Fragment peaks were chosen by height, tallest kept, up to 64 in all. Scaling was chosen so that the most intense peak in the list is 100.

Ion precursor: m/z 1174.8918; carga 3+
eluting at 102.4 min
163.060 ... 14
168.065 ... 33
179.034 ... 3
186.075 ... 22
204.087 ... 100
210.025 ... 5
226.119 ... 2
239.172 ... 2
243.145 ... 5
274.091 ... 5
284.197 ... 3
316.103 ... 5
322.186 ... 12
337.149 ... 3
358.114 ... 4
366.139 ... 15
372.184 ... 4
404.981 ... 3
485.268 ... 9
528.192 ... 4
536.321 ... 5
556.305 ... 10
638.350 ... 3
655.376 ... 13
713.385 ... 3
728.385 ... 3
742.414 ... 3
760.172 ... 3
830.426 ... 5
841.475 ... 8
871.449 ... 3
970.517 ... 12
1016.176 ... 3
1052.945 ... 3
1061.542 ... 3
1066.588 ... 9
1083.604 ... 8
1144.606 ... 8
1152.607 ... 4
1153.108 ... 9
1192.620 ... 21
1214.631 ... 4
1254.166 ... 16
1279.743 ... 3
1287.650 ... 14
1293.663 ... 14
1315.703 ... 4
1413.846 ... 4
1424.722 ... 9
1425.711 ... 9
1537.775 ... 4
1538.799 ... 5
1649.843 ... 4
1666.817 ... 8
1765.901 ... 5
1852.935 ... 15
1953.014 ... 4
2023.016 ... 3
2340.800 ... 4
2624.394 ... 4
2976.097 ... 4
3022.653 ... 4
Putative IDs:
#1 NKEIAVSVEIMTPEN[Glycan:HexNAc2Hex5]ITIFR selected as M+2 (prob. 90%)
Formula: C148H246N28O67S
Monoisotopic mass: 3519.6424 Da
Cleavages seen: 13 of 19
Measured neutral mass: 3521.654 Da (M+2 peak)
Stretches of unproven order: N1-K2, P13-I16, T17-I18, F19-R20
Explained peaks: 168.065 (HexNAc-2H2O), 186.075 (HexNAc-H2O), 204.087 (HexNAc), 226.119 (b2-17), 243.145 (b2), 284.197 (int IAV), 322.186 (y2), 366.139 (HexHexNAc), 372.184 (b3), 485.268 (b4), 528.192 (Hex2HexNAc), 536.321 (y4), 556.305 (b5), 638.350 (b6-17), 655.376 (b6), 742.414 (b7), 841.475 (b8), 970.517 (b9), 1066.588 (b10-17), 1083.604 (b10), 1152.607 (Y0^2), 1153.108 (Y0^2 iso1), 1214.631 (b11), 1254.166 (Y1^2), 1315.703 (b12), 1649.843 (y14), 1852.935 (b17-17)

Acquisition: The material is from Salmo salar. The sample: material: blood plasma. Enzymatic digestion was performed using trypsin. Instrument used: Q Exactive.